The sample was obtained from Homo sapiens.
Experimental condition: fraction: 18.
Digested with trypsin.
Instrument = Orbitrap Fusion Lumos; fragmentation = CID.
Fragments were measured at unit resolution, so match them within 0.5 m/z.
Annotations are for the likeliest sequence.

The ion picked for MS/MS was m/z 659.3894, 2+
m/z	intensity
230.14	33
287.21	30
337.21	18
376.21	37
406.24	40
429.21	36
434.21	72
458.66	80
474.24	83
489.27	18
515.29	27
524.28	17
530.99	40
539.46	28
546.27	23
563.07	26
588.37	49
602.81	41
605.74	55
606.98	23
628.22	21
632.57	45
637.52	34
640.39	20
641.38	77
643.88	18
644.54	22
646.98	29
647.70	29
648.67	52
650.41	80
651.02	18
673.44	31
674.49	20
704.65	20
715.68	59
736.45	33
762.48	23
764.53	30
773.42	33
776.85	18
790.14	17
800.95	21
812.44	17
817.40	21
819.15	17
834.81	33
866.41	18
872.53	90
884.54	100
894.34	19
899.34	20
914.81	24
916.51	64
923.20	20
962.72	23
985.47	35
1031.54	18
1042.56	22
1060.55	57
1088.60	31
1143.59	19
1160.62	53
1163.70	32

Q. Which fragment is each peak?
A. 884.54 (y8) | 872.53 (b6) | 650.41 (precursor-H2O(2+)) | 434.21 (b2) | 406.24 (a2) | 985.47 (b7) | 773.42 (b5) | 287.21 (b1) | 1042.56 (b8) | 640.39 (y6-H2O) | 1143.59 (b9) | 866.41 (y8-H2O) | 1031.54 (y9)

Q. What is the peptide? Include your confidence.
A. [TMT6plex]-GFPELVLGTR, 98%